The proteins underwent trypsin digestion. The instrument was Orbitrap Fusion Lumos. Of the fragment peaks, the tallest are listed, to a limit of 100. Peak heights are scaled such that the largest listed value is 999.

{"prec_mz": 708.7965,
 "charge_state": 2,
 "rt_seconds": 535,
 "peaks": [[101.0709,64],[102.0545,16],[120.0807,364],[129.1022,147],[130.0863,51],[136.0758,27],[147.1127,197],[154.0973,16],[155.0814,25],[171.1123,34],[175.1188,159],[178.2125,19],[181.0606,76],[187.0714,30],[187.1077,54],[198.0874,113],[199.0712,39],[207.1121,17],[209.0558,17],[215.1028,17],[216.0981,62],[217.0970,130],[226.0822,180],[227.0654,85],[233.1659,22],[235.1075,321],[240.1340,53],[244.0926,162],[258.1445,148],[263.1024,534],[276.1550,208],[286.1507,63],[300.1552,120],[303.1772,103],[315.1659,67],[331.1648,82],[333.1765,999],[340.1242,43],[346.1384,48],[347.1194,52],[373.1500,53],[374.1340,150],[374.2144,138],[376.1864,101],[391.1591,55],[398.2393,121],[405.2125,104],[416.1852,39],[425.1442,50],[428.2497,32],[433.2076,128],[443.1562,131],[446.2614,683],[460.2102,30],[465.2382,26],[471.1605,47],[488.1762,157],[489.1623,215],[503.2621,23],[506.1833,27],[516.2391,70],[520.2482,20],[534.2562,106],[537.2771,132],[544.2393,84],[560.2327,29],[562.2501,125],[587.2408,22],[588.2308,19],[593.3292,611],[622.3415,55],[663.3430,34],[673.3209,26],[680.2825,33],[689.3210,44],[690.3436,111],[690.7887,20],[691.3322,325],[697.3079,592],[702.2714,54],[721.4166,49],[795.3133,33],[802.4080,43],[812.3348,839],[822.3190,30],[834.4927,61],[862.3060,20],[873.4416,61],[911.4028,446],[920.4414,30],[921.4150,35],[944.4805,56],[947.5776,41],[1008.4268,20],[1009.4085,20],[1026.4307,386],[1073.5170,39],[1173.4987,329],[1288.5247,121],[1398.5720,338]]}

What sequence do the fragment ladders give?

The precursor's neutral mass is 1415.578 Da, given m/z 708.7965 and charge 2+.

y ladder (C-terminus first), start = water + proton (19.018):
y1 175.1188: +156.1010 = R
y2 303.1772: +128.0584 = Q
y3 374.2144: +71.0372 = A
y4 537.2771: +163.0627 = Y
y5 697.3079: +160.0308 = C(+57.02)
y6 812.3348: +115.0269 = D
y7 911.4028: +99.0680 = V
y8 1026.4307: +115.0279 = D
y9 1173.4987: +147.0680 = F
y10 1288.5247: +115.0260 = D
MH+ - last y ion: 128.06 = Q

Reading the b ions from the N-terminus, with a proton (1.007) as the start:
b2 244.0926: +243.0853 = maybe D + Q, or E + N, or G + W; order not shown
b3 391.1591: +147.0665 = F
b4 506.1833: +115.0242 = D

It matches QDFDVDC[Carbamidomethyl]YAQR, which is 1415.578 Da by calculation.

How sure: confident
Peaks accounted for: 101.07 = a1 | 120.08 = F immonium | 136.08 = Y immonium | 175.12 = y1 | 187.11 = DV-CO internal | 207.11 = YA-CO internal | 215.10 = DV internal | 216.10 = a2 | 226.08 = b2-H2O | 227.07 = b2-NH3 | 235.11 = YA internal | 244.09 = b2 | 263.10 = DF internal | 286.15 = y2-NH3 | 303.18 = y2 | 373.15 = b3-H2O | 374.13 = b3-NH3 | 374.21 = y3 | 391.16 = b3 | 488.18 = b4-H2O | 489.16 = b4-NH3 | 506.18 = b4 | 520.25 = y4-NH3 | 537.28 = y4 | 587.24 = b5-H2O | 588.23 = b5-NH3 | 680.28 = y5-NH3 | 697.31 = y5 | 702.27 = b6-H2O | 795.31 = y6-NH3 | 812.33 = y6 | 862.31 = b7-H2O | 911.40 = y7 | 1008.43 = y8-H2O | 1009.41 = y8-NH3 | 1026.43 = y8 | 1173.50 = y9 | 1288.52 = y10